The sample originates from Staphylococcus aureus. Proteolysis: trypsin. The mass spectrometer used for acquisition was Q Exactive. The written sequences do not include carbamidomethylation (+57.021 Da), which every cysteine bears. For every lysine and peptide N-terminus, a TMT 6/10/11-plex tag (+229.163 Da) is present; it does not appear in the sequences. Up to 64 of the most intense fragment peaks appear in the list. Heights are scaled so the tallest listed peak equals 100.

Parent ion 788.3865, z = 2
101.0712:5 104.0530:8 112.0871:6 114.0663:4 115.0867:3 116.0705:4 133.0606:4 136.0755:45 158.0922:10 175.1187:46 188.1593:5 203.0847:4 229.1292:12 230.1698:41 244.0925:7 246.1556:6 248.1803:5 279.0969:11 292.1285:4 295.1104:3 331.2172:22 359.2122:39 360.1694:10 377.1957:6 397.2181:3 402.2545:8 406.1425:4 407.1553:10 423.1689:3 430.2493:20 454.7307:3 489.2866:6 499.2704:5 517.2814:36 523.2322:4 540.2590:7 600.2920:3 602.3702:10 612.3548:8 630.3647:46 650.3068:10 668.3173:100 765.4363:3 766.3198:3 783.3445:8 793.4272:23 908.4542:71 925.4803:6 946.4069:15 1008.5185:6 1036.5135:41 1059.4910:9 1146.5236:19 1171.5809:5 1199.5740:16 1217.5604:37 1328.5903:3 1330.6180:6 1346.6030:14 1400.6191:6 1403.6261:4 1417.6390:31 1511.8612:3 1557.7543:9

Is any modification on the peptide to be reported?
Nope.

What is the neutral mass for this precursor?
It comes to 1574.758 Da, via (m/z − 1.00728) × 2.

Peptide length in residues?
11 amino acid residues.

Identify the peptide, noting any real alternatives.
1. EASIYDQYMAR - 99%

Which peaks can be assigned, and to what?
101.0712 = Imm-Q | 104.0530 = Imm-M | 112.0871 = Imm-R-NH3 | 136.0755 = Imm-Y | 158.0922 = y(1)-NH3 | 175.1187 = y(1) | 203.0847 = internal MA | 229.1292 = y(2)-NH3 | 230.1698 = cleaved tag | 244.0925 = internal DQ | 246.1556 = y(2) | 279.0969 = internal YD | 292.1285 = internal QY | 295.1104 = internal YM | 331.2172 = a(1) | 359.2122 = b(1) | 360.1694 = y(3)-NH3 | 377.1957 = y(3) | 402.2545 = a(2) | 407.1553 = internal YDQ | 423.1689 = internal QYM | 430.2493 = b(2) | 489.2866 = a(3) | 499.2704 = b(3)-H2O | 517.2814 = b(3) | 523.2322 = y(4)-NH3 | 540.2590 = y(4) | 602.3702 = a(4) | 612.3548 = b(4)-H2O | 630.3647 = b(4) | 668.3173 = y(5) | 765.4363 = a(5) | 766.3198 = y(6)-NH3 | 783.3445 = y(6) | 793.4272 = b(5) | 908.4542 = b(6) | 946.4069 = y(7) | 1008.5185 = a(7) | 1036.5135 = b(7) | 1059.4910 = y(8) | 1146.5236 = y(9) | 1171.5809 = a(8) | 1199.5740 = b(8) | 1217.5604 = y(10) | 1330.6180 = b(9)

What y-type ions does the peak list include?
y1, y2, y3, y4, y5, y6, y7, y8, y9 and y10.

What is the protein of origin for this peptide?
ribonucleoside-diphosphate reductase (nrdF, A0A6J9VCD0), residues 144 to 154 (not unique: other genes encoding it, 4).